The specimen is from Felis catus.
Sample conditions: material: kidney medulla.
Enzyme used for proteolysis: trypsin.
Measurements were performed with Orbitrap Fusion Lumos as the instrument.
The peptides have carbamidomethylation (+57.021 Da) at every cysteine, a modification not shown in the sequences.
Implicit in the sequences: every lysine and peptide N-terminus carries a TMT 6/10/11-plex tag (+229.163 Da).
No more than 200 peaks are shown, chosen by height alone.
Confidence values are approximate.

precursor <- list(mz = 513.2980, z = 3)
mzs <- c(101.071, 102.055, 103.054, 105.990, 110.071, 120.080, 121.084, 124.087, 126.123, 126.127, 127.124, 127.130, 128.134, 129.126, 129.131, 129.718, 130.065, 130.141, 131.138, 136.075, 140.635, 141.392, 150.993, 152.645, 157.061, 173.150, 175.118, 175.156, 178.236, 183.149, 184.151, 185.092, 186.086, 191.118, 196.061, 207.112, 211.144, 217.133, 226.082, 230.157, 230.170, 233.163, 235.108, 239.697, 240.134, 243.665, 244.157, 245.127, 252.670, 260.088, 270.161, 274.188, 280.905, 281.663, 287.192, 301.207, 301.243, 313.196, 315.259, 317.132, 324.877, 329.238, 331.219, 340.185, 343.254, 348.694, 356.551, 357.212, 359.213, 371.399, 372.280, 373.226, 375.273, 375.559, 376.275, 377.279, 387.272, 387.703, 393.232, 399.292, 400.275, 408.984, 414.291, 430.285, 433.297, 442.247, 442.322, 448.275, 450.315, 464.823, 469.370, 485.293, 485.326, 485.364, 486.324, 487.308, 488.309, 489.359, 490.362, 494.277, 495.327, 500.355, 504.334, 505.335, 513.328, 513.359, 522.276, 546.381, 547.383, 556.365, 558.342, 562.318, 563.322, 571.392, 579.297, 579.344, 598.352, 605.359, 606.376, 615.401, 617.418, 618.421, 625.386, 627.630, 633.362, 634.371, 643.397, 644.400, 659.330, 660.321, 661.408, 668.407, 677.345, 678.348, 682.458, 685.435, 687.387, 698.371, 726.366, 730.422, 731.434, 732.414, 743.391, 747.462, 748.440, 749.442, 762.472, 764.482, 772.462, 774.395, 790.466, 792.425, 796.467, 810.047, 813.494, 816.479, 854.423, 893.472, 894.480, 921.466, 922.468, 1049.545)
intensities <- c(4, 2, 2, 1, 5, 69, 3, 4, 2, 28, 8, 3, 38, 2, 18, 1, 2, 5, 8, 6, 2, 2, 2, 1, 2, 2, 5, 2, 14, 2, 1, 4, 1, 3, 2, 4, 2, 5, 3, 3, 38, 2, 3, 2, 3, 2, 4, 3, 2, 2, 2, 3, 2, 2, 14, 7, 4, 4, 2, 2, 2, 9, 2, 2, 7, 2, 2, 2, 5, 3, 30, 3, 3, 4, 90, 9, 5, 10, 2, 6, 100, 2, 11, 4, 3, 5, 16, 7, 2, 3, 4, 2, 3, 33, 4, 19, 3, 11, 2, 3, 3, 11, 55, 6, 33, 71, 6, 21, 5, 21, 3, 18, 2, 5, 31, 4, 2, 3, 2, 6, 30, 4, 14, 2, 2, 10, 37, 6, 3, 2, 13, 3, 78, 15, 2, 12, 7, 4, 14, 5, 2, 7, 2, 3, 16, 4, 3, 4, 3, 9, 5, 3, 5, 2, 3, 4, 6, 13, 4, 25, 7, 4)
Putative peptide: AFNDPFIQK
Chance of being right: 99%
Modified residues: only the fixed ones; Molecular formula: C67[13C]8H114N14[15N]2O18; Monoisotopic mass: 1536.8706 Da; Mass error: +1.0 ppm; Bond coverage: 8 of 8; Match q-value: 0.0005; Protein's organism: Felis catus
Annotation: y1 at 376.28, b4 at 677.35, Imm-F at 120.08, y2 at 504.33, cleaved tag at 230.17, reporter ion at 128.13, y3 at 617.42, reporter ion at 126.13, b6 at 921.47, y2-NH3 at 487.31, reporter ion at 129.13, b3 at 562.32, b4 isotope at 678.35, a6 at 893.47, b5 at 774.40, y1 isotope at 377.28, reporter ion at 127.12, reporter ion at 131.14, b1 at 301.21, b2 at 448.28, b6 isotope at 922.47, y2 isotope at 505.34, reporter ion at 130.14, y4 at 764.48, y3 isotope at 618.42, a6 isotope at 894.48, Imm-Q at 101.07, y2-NH3++ at 244.16, y2-H2O at 486.32, b4-H2O at 659.33, y4-NH3 at 747.46, y2-NH3 isotope at 488.31, Imm-F isotope at 121.08, reporter ion at 127.13, b4-NH3 at 660.32, y2++ at 252.67, b3 isotope at 563.32, reporter ion at 126.12, reporter ion at 129.13